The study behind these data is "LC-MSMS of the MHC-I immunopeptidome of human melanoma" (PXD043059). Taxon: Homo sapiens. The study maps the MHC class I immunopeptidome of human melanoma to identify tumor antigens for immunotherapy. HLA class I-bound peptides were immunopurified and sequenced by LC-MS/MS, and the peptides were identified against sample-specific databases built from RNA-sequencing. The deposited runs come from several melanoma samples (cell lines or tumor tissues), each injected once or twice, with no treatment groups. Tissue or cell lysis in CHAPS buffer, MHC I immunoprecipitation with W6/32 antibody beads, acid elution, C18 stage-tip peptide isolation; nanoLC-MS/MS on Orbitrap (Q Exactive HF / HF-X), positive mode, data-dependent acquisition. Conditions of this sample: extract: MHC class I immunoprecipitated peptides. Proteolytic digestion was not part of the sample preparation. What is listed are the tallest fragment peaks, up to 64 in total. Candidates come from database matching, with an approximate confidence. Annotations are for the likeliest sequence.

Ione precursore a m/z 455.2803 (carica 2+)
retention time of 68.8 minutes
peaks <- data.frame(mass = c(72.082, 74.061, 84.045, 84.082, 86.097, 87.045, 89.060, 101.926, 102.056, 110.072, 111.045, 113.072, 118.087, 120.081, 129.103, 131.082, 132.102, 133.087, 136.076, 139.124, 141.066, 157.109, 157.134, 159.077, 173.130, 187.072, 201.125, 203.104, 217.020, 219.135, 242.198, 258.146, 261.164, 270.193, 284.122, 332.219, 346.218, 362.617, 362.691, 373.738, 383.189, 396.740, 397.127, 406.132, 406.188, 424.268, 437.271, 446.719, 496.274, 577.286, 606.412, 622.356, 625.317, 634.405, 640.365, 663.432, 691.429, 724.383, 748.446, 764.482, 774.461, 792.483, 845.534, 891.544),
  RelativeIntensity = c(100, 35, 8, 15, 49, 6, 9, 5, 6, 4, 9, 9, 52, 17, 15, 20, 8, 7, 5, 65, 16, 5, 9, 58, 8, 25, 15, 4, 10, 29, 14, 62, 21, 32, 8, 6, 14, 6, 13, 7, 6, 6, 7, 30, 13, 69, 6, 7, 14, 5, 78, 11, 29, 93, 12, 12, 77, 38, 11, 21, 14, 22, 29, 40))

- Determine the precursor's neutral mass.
  Result 908.546 Da; calc: (m/z − 1.00728) × 2.

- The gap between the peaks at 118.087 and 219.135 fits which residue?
  Here the gap is 101.048, a match for threonine (T) with its residue mass of 101.048.

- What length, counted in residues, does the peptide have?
  It contains 9 residues.

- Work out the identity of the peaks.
  y(1) +V: 118.087
y(2) +T: 219.135
y(7): 640.365
b(2) +RL: 270.193
b(4) +PG: 424.268
b(5)^2 +P: 261.164
b(6) +L: 634.405
b(7) +G: 691.429
b(7)^2: 346.218
b(8) +T: 792.483
b(8)^2: 396.740
y(2)-H2O: 201.125
y(3)-H2O: 258.146
y(7)-H2O: 622.356
b(8)-H2O: 774.461
a(2): 242.198
a(6): 606.412
a(7): 663.432
a(8): 764.482
internal-GT-CO: 131.082
internal-GT-H2O: 141.066
internal-GT: 159.077
V immonium: 72.082
T immonium: 74.061
L/I immonium: 86.097

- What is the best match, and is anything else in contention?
  1) RLPGPLGTV: 99%

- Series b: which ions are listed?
  b2, b4, b5, b6, b7 and b8.

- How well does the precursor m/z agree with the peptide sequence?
  Computed m/z 455.2795, giving +1.9 ppm error.

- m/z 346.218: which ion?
  Peak at m/z 346.218, assigned b(7)^2: the first 7 residues (RLPGPLG), charge 2+.

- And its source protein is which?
  Protein mono-ADP-ribosyltransferase PARP10 (PARP10, Q53GL7), residues 209 to 217.